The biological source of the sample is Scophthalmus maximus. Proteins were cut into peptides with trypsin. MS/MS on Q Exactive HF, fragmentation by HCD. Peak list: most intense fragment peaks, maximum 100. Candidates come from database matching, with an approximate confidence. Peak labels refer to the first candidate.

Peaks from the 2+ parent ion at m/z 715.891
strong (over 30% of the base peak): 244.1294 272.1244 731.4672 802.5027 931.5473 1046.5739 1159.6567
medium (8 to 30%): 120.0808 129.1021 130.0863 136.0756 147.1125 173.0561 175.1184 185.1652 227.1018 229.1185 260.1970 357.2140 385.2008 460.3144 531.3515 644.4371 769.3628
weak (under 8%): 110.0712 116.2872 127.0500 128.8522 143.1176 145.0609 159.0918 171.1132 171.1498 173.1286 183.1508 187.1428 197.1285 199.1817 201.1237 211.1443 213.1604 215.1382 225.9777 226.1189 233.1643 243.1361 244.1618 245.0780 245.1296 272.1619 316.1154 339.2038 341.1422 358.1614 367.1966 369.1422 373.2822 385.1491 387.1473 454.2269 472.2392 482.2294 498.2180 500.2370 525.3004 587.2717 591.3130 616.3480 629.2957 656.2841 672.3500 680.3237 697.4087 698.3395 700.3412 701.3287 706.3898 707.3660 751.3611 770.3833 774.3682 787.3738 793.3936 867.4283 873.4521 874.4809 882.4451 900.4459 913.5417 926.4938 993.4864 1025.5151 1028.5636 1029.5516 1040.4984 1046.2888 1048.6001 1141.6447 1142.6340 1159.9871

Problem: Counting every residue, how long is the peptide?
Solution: Number of residues: 14.

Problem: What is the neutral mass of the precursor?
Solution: A neutral mass of 1429.767 Da follows from (m/z − 1.00728) × 2.

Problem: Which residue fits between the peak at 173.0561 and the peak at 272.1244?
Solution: The peaks are 99.0683 apart, matching valine (V) with residue mass 99.0684.

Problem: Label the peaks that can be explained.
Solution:
- y10, 1046.5739
- b3, 272.1244
- y11, 1159.6567
- y9, 931.5473
- y8, 802.5027
- y7, 731.4672
- a3, 244.1294
- y5, 531.3515
- y1, 147.1125
- y4, 460.3144
- y2, 260.1970
- y1-H2O, 129.1021
- VL-CO internal, 185.1652
- y6, 644.4371
- LD internal, 229.1185
- b2, 173.0561
- y1-NH3, 130.0863
- SI internal, 201.1237
- VL internal, 213.1604
- b5-H2O, 482.2294
- y9-H2O, 913.5417
- ASI internal, 272.1619
- a5, 472.2392
- b5, 500.2370
- y10-H2O, 1028.5636
- y3, 373.2822
- a2, 145.0609
- DE internal, 245.0780
- SI-CO internal, 173.1286
- LDE internal, 358.1614
- b11-H2O, 1040.4984
- b4-H2O, 367.1966
- y11-H2O, 1141.6447
- DEA internal, 316.1154
- y11-NH3, 1142.6340
- y10-NH3, 1029.5516

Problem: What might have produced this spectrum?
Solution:
1. N(+0.98)GVLDEASIASILK [firm, 99%]

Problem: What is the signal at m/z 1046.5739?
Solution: m/z 1046.5739 is y10: the last 10 residues (DEASIASILK), charge 1+.